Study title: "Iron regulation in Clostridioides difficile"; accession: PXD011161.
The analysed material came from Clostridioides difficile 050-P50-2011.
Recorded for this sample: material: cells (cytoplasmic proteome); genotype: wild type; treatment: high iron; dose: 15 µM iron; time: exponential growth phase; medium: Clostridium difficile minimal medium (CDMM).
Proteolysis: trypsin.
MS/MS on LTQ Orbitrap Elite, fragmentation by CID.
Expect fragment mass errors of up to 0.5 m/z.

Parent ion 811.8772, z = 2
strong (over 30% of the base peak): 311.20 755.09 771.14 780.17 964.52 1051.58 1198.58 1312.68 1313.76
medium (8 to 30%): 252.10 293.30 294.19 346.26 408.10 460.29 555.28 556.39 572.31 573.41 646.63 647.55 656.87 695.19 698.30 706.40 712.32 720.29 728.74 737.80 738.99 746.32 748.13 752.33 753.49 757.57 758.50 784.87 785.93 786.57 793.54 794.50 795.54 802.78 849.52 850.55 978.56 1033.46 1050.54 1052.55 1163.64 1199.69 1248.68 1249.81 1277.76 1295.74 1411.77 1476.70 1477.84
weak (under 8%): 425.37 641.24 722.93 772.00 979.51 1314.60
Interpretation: NPVNFSDEM(ox)LNQAK, secure, 99%
Mass error: -0.5 ppm
Bond coverage: 12 of 13
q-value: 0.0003
Neutral mass: 1621.740 Da
Order taken from the database: Q12-A13
Explained peaks: 293.30: b3-H2O, 311.20: b3, 346.26: y3, 460.29: y4, 555.28: b5-NH3, 572.31: b5, 573.41: y5, 641.24: b6-H2O, 656.87: y11++, 706.40: y12++, 720.29: y6, 755.09: y13++, 849.52: y7, 850.55: y7 13C, 964.52: y8, 1033.46: b9-NH3, 1050.54: b9, 1051.58: y9, 1052.55: y9 13C, 1163.64: b10, 1198.58: y10, 1199.69: y10 13C, 1277.76: b11, 1312.68: y11, 1313.76: y11 13C, 1411.77: y12, 1476.70: b13